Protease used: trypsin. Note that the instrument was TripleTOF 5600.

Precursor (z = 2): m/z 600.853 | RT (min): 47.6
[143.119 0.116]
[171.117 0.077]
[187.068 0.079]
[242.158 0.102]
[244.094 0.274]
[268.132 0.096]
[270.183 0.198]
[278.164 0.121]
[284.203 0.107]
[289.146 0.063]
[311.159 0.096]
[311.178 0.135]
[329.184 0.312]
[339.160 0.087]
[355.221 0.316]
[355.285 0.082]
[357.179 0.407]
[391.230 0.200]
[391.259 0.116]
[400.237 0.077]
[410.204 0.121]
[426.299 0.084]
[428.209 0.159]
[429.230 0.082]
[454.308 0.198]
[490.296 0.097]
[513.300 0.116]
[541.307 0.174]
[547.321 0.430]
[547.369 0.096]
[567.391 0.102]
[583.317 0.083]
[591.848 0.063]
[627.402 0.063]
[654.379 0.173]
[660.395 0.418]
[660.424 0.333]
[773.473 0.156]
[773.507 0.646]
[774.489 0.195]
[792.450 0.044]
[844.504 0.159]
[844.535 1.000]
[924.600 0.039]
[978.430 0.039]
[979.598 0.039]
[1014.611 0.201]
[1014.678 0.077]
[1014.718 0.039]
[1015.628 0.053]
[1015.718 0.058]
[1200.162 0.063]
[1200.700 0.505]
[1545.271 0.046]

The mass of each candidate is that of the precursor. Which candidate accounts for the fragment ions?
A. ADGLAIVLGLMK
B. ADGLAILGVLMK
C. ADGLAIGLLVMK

Answer: B
Ion matches (b and y): 9 for A, 11 for B and 8 for C.

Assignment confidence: near certain, 99%
Peak labels: 391.230 [y(3)], 547.321 [y(5)], 660.424 [y(6)], 773.507 [y(7)], 844.535 [y(8)], 187.068 [b(2)], 244.094 [b(3)], 357.179 [b(4)], 428.209 [b(5)], 541.307 [b(6)], 654.379 [b(7)], 339.160 [b(4)-H2O], 410.204 [b(5)-H2O], 792.450 [b(9)-H2O], 329.184 [a(4)], 591.848 [precursor-H2O 2+], 1200.700 [precursor], 270.183 [int LGV]